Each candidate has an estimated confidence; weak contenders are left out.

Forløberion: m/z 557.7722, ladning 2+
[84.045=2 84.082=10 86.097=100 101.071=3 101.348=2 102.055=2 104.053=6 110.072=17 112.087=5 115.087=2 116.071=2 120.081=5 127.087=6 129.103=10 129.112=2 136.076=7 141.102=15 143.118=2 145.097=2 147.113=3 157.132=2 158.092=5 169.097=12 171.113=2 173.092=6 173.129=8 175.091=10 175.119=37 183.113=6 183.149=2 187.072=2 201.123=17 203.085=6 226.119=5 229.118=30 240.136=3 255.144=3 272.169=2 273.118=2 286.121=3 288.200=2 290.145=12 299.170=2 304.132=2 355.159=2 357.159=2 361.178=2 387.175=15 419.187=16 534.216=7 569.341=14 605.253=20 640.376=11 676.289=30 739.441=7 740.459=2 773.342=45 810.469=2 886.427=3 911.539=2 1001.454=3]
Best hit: IDLPAADEDR (confidence 99%)
Mass error: -0.3 ppm
Bond coverage: 9 of 9
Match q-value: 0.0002
Precursor neutral mass: 1113.530 Da
Residues the ladder does not order: none
Peak annotations:
y(1) 175.119
y(2) 290.145
y(3) 419.187
y(4) 534.216
y(5) 605.253
y(6) 676.289
y(7) 773.342
y(7)++ 387.175
y(8) 886.427
y(9) 1001.454
b(2) 229.118
y(1)-NH3 158.092
y(2)-NH3 273.118
a(2) 201.123
internal-PA-CO 141.102
internal-PA 169.097
internal-AD 187.072
internal-PAA 240.136
internal-PAAD 355.159
imm. E-H2O 84.045
imm. L/I 86.097
imm. E 102.055
imm. R-NH3 112.087
imm. R 129.112

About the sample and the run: Sample from Hyphomicrobium sp. MC8b. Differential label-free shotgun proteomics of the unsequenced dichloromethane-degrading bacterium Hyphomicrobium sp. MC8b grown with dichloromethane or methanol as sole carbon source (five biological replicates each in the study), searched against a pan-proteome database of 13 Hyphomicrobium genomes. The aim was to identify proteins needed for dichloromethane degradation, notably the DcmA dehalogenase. Recorded for this sample: strain: MC8b; material: cells; medium: mineral minimal medium; time: exponential phase; genome: PRJEB40967. Enzyme used for proteolysis: trypsin. The mass spectrometer was Q Exactive HF.